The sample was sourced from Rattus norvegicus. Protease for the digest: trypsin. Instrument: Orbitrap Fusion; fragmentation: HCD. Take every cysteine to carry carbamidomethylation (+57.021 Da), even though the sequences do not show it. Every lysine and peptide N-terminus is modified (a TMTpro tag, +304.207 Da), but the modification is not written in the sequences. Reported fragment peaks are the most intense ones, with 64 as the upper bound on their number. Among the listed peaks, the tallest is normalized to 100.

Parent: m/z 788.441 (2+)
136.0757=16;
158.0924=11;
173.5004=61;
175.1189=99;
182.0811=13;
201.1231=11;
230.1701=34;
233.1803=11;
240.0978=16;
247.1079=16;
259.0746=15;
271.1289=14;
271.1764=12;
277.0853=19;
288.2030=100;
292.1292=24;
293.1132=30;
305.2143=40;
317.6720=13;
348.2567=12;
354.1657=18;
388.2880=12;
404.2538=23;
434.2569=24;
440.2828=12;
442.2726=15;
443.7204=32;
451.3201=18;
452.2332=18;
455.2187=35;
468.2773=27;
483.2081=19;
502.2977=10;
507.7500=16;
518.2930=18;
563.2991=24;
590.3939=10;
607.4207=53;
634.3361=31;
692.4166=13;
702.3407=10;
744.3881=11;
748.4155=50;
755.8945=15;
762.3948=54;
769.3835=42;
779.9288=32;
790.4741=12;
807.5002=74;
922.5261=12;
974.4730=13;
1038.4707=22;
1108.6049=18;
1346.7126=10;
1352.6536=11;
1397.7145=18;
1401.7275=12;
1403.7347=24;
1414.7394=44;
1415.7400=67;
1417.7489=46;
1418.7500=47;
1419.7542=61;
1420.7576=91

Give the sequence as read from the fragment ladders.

A precursor at m/z 788.441 with charge 2+ means a neutral mass of 1574.867 Da.

y series read C-terminus first; origin at water plus a proton (19.018):
y1 175.1189: +156.1011 = R
y2 607.4207: +432.3018 = K(+304.21)
y4 807.5002: +200.0795 = a gap that may be A + E (this step gives no order)
y5 922.5261: +115.0259 = D
y6 1108.6049: +186.0788 = W
Going from the last y ion to the whole peptide (MH+): 467.27 = Y with the terminal +304.21

b series, N-terminal residue first, counted from a proton (1.007):
b1 468.2773: +467.2700 = Y with the terminal +304.21
b3 769.3835: +301.1062 = a gap that may be D + W (this step gives no order)

From these steps alone: YWD<200.0795>KR.

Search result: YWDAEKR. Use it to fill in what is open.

AE accounts for the 200.0795 gap (calc. 200.080).
Calculated mass 1574.870 Da; observed 1574.867 Da.

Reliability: 95%
Peak annotations:
* 136.0757 = immonium Y
* 158.0924 = y1-NH3+
* 175.1189 = y1+
* 305.2143 = whole tag
* 404.2538 = y4++
* 440.2828 = a1+
* 468.2773 = b1+
* 590.3939 = y2-NH3+
* 607.4207 = y2+
* 748.4155 = int(DAEK)
* 769.3835 = b3+
* 779.9288 = parent-NH3++
* 790.4741 = y4-NH3+
* 807.5002 = y4+
* 922.5261 = y5+
* 1108.6049 = y6+